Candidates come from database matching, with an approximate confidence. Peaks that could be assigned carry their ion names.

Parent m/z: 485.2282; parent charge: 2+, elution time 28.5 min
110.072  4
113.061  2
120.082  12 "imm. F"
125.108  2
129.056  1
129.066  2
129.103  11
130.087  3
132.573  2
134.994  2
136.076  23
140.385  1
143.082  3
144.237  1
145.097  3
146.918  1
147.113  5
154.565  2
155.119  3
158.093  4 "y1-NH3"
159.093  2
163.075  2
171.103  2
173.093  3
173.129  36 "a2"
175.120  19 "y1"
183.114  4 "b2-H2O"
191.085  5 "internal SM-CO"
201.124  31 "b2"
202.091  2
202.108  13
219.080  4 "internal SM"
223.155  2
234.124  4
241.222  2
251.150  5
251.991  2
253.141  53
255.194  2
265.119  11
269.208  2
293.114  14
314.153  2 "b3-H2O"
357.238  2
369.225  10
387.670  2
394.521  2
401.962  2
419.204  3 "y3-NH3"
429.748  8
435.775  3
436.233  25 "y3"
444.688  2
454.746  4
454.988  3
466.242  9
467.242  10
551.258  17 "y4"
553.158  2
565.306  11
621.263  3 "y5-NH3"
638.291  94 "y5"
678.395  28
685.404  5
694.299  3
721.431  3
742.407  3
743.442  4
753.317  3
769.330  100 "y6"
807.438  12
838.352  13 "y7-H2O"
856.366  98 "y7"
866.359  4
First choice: LSMSDNFR
Certainty: 99%
Also possible: nothing close
Molecular formula: C40H64N12O14S
Calculated monoisotopic mass: 968.4386 Da
Intensity explained: 59%
Protein: Carbonic anhydrase-related protein 10 (CA10, Q9NS85)

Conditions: In terms of species, the sample is from Homo sapiens. Which fragmentation method? HCD.